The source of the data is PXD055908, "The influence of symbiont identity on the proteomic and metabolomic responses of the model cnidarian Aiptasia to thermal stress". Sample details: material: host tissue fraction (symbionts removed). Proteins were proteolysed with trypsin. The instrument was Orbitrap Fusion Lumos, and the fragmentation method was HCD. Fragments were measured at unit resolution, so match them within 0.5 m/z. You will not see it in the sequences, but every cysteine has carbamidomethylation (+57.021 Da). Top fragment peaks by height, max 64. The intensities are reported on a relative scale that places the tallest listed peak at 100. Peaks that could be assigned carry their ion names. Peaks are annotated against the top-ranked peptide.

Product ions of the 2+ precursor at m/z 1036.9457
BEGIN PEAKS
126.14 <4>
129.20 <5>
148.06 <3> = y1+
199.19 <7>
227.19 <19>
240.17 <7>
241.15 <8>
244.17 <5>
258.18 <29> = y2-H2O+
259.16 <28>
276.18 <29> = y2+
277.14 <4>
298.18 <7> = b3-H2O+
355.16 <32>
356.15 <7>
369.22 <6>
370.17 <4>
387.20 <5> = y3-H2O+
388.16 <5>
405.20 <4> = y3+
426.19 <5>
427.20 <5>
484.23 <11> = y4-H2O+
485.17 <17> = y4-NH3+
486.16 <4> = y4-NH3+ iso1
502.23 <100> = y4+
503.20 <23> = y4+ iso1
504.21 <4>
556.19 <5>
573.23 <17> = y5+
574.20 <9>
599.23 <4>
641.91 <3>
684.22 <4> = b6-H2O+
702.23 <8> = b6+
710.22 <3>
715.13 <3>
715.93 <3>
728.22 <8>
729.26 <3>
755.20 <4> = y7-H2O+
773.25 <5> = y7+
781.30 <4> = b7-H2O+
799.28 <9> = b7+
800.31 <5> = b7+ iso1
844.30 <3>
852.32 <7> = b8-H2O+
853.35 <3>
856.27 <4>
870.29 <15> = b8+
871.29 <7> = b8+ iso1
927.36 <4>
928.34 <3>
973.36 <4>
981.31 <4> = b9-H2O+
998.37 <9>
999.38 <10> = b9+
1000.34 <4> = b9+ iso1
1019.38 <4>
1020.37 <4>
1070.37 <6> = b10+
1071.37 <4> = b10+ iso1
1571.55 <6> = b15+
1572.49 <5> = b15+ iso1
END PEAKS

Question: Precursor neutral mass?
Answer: 2071.877 Da, found by subtracting 1.00728 from the m/z and multiplying the difference by 2.

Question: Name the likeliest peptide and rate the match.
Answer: EGEEEKPAEATEEAAPEQE
Match confidence: near certain, 99%

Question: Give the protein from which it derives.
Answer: Failed axon connections protein (A0A913XQ18), residues 346 to 364.